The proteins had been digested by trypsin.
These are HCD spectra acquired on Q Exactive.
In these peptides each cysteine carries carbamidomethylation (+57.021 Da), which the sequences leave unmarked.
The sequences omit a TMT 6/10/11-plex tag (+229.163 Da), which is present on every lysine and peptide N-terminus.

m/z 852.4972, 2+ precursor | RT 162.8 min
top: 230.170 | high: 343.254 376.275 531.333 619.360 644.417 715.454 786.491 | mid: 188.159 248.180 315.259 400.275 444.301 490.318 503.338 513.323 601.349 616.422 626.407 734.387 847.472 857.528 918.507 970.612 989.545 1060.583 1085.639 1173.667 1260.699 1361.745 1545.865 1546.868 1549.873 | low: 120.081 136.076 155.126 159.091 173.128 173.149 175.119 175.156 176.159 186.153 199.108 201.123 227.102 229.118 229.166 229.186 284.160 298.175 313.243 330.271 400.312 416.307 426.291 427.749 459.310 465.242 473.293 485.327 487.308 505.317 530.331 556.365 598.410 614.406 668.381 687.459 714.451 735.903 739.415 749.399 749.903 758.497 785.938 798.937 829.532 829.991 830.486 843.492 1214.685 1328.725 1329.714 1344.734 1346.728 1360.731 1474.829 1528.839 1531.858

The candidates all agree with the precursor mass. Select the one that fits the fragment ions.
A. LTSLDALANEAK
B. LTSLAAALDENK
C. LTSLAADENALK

B = LTSLAAALDENK.

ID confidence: confident, 99%
Interpreted peaks:
- internal-SL-CO, 173.128
- internal-SL, 201.123
- internal-LD, 229.118
- whole tag, 230.170
- a1, 315.259
- b1, 343.254
- y1, 376.275
- a2, 416.307
- b2-H2O, 426.291
- b2, 444.301
- y2-NH3, 473.293
- y2, 490.318
- a3, 503.338
- b3-H2O, 513.323
- b3, 531.333
- y3-H2O, 601.349
- a4, 616.422
- y3, 619.360
- b4-H2O, 626.407
- b4, 644.417
- a5, 687.459
- b5, 715.454
- y4, 734.387
- a6, 758.497
- b6, 786.491
- a7, 829.532
- precursor-H2O(2+), 843.492
- y5, 847.472
- b7, 857.528
- y6, 918.507
- b8, 970.612
- y7, 989.545
- y8, 1060.583
- b9, 1085.639
- y9, 1173.667
- b10, 1214.685
- y10, 1260.699
- b11, 1328.725
- y11, 1361.745